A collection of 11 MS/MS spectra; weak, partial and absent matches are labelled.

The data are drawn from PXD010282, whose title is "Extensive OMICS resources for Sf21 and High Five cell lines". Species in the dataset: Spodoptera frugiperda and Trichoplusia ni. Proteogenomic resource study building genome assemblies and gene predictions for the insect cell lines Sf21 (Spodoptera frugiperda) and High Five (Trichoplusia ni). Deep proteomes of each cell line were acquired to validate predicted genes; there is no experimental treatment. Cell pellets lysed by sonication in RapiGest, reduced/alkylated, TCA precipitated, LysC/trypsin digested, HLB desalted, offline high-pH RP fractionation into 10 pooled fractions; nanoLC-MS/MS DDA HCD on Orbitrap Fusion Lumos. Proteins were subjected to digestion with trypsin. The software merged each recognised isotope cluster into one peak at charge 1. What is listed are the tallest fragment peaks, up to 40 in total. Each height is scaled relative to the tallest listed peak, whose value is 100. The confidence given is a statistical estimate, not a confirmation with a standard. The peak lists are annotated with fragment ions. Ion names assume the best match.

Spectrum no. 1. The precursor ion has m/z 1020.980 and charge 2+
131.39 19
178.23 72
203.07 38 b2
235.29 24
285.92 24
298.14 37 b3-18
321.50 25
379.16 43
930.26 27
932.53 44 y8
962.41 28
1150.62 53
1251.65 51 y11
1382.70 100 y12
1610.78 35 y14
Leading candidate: DSIDPMMTSMTLSILEEK, probable
Chemical formula: C85H145N19O32S3
Share of listed intensity explained: 49%
Bond coverage: 5 of 17
Stretches of unproven order: D1-S2, I3-D4, P5-M6, T8-M10, T11-K18

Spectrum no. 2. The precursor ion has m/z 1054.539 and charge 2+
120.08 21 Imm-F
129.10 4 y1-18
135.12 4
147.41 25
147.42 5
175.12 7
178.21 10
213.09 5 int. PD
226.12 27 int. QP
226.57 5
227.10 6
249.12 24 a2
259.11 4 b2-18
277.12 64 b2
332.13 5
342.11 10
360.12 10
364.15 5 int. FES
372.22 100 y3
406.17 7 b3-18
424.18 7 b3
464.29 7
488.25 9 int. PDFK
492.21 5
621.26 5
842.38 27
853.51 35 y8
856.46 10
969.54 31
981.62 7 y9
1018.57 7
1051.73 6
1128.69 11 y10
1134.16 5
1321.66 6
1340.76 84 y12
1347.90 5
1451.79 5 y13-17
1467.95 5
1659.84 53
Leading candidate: EFFESQPDFKPGLTIPQK, probable
Chemical formula: C99H146N22O29
Share of listed intensity explained: 62%
Bond coverage: 7 of 17
Stretches of unproven order: E1-F2, E4-Q6, P7-D8, P11-I15, P16-K18

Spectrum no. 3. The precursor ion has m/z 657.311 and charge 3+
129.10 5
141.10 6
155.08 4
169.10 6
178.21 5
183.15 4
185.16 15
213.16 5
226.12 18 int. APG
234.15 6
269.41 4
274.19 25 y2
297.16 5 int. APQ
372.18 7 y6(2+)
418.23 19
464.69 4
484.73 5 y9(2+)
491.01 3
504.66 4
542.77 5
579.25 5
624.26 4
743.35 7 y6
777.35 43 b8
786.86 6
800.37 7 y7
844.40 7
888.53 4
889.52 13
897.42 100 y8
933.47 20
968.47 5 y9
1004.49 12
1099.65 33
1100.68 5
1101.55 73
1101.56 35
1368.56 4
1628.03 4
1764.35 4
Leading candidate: TPHGSEPAPQAPGPPC[Carbamidomethyl]DVR, probable
Chemical formula: C83H128N26O28S
Share of listed intensity explained: 41%
Bond coverage: 6 of 18
Stretches of unproven order: T1-A8, P9-Q10, P14-D17, V18-R19

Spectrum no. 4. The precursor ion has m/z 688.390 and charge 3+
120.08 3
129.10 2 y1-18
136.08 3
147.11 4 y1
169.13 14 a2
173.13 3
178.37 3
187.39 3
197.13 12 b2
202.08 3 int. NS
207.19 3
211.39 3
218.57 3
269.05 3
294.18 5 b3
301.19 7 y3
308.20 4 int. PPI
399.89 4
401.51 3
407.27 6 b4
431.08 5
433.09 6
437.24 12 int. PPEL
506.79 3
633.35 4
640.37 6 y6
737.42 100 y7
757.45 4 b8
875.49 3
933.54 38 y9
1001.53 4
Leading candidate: VPPIPGPVANSTPVPPELPGK, probable
Chemical formula: C96H155N23O27
Share of listed intensity explained: 79%
Bond coverage: 9 of 20
Stretches of unproven order: V1-P2, P5-V8, A9-T12, P13-V14, P16-L18, P19-G20

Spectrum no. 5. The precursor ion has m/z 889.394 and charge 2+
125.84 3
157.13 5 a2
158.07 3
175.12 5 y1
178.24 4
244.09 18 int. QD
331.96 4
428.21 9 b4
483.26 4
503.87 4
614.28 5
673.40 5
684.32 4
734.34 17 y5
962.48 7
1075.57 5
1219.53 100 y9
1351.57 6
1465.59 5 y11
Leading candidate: AIQDMPC[Carbamidomethyl]LDWNQMR, probable
Chemical formula: C74H116N22O23S3
Share of listed intensity explained: 74%
Bond coverage: 5 of 13
Stretches of unproven order: A1-Q3, P6-D9, W10-M13

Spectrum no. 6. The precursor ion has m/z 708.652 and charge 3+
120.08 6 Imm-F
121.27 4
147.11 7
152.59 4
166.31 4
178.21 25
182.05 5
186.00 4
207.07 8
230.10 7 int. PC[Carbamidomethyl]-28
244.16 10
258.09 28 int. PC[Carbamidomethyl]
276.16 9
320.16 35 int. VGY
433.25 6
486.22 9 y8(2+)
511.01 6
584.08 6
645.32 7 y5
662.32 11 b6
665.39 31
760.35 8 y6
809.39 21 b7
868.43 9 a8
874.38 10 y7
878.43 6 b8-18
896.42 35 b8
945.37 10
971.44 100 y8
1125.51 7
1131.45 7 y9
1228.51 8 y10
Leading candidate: DRVGYAFSPC[Carbamidomethyl]PNDNVC[Carbamidomethyl]PR, probable
Chemical formula: C89H134N28O29S2
Share of listed intensity explained: 68%
Bond coverage: 8 of 17
Stretches of unproven order: D1-A6, N14-R18

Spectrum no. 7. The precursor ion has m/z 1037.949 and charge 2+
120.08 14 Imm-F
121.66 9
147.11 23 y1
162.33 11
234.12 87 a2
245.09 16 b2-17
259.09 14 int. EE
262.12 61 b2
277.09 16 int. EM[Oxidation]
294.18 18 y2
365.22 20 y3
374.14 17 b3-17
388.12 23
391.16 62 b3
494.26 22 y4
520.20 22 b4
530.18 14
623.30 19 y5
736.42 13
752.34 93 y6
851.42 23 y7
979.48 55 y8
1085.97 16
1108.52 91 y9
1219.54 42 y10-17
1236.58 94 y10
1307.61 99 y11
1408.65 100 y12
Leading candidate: NFEEM[Oxidation]TAQEQVEEEAFK, confident
Chemical formula: C88H131N21O35S
Share of listed intensity explained: 92%
Bond coverage: 15 of 16
Stretches of unproven order: N1-F2

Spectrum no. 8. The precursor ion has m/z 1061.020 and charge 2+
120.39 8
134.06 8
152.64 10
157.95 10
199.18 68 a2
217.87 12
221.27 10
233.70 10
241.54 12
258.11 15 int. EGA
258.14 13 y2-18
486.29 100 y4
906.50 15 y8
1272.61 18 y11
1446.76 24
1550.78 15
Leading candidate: LLEGASFMDNHFTTAPLEK, possible

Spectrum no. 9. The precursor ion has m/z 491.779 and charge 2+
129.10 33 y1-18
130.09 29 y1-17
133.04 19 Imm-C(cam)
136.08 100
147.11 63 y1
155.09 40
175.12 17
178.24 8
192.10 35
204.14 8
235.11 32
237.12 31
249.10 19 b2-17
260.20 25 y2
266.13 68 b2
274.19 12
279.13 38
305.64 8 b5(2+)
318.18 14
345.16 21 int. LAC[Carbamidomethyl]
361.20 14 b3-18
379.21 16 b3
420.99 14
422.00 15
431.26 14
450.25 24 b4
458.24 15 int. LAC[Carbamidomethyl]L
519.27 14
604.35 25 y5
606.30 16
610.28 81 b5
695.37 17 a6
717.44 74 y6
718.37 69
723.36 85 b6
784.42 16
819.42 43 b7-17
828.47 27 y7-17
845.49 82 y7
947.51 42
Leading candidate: HQLAC[Carbamidomethyl]LLK, confident
Chemical formula: C43H75N13O11S
Share of listed intensity explained: 60%
Bond coverage: 7 of 7
Stretches of unproven order: none

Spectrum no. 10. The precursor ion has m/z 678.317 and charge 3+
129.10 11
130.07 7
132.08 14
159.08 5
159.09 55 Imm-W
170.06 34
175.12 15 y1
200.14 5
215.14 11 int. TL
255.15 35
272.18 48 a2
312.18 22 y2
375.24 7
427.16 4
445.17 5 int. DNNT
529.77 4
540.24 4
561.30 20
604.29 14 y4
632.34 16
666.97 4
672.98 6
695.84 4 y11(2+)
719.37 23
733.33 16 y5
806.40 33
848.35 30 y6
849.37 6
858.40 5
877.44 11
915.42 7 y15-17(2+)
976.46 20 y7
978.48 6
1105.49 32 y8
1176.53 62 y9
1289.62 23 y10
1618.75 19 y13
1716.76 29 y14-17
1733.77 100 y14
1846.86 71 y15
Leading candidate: WLDNNTLAEKDEYEHR, confident
Chemical formula: C88H129N25O31
Share of listed intensity explained: 69%
Bond coverage: 13 of 15
Stretches of unproven order: Y13-E14

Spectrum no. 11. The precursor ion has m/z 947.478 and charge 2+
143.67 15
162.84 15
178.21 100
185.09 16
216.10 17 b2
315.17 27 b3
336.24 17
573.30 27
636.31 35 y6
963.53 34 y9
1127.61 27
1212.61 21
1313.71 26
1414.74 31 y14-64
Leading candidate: QSVTTGEIDTLLGGM[Oxidation]VEK, possible